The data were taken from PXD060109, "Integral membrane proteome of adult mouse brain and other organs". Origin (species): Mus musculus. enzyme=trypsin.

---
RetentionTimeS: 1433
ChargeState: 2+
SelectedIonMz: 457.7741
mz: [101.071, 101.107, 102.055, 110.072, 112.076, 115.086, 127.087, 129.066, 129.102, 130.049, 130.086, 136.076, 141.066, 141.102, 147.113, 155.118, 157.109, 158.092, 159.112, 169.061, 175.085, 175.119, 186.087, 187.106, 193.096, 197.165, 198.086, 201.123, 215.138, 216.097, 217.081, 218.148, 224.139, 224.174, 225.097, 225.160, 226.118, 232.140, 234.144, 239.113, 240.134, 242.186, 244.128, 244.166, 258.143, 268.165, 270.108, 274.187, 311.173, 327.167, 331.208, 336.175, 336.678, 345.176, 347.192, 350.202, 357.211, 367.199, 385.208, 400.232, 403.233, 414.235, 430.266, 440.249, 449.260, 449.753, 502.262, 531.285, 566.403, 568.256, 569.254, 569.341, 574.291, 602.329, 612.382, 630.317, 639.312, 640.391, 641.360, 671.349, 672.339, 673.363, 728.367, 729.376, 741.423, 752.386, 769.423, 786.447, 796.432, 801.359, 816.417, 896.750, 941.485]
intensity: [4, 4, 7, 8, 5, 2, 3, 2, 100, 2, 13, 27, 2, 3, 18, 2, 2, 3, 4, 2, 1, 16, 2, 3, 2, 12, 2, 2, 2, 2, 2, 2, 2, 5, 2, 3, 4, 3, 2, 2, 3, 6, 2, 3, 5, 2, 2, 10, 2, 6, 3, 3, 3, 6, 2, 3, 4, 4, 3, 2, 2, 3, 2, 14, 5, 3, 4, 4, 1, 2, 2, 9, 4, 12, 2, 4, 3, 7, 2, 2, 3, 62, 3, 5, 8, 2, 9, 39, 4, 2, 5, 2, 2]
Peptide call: KLAAQEVR - 99%
Modified residues: none
Precursor mass error: -0.9 ppm
Share of listed intensity explained: 34%
Observed mass: 913.534 Da
Residues the ladder does not order: none
Fragment assignments: {"101.071": "Imm-Q", "101.107": "a1", "102.055": "Imm-E", "157.109": "y1-H2O", "158.092": "y1-NH3", "175.119": "y1", "224.174": "b2-H2O", "225.160": "b2-NH3", "242.186": "b2", "274.187": "y2", "385.208": "y7-NH3^2+", "403.233": "y3", "449.260": "p-NH3^2+", "531.285": "y4", "602.329": "y5", "641.360": "b6", "673.363": "y6", "769.423": "y7-NH3", "786.447": "y7"}